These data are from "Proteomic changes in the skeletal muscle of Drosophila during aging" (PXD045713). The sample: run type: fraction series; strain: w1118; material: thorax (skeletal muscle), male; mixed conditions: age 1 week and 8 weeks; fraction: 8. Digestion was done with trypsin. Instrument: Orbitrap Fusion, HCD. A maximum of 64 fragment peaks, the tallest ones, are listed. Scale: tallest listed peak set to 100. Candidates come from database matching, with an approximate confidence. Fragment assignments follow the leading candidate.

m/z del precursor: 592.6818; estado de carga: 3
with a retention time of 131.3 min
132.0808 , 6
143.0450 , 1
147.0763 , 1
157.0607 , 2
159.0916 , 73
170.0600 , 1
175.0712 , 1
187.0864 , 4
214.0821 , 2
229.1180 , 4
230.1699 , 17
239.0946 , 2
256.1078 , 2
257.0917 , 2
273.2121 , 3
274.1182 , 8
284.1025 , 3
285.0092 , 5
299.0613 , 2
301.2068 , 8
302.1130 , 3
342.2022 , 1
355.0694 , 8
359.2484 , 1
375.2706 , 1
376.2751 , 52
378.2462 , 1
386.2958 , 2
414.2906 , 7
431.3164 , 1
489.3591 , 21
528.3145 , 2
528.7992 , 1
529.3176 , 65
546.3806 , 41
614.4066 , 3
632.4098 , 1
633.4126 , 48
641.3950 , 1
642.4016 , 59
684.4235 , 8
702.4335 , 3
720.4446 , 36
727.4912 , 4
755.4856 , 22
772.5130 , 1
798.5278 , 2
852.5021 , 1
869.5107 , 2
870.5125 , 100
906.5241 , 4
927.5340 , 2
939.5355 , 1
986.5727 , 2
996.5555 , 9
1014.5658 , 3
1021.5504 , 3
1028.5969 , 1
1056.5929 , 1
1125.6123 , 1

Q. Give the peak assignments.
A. 147.08 = internal-SS-CO, 157.06 = internal-SS-H2O, 159.09 = imm. W, 175.07 = internal-SS, 229.12 = internal-LD, 230.17 = intact tag, 256.11 = internal-WS-H2O, 273.21 = a(1), 274.12 = internal-WS, 301.21 = b(1), 302.11 = internal-DW, 342.20 = internal-LDL, 359.25 = y(1)-NH3, 376.28 = y(1), 386.30 = a(2), 414.29 = b(2), 489.36 = y(2), 529.32 = b(3), 546.38 = y(3), 614.41 = a(4), 633.41 = y(4), 642.40 = b(4), 702.43 = y(5)-H2O, 720.44 = y(5), 727.49 = a(5), 755.49 = b(5), 852.50 = b(6)-H2O, 870.51 = b(6), 906.52 = y(6), 1021.55 = y(7), 1028.60 = a(7), 1056.59 = b(7), 1125.61 = b(8)-H2O

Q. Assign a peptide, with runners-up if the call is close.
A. [TMT6plex]-ALDLLDWSSGLK[TMT6plex] - 0.99

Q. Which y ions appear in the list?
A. y1, y2, y3, y4, y5, y6 and y7.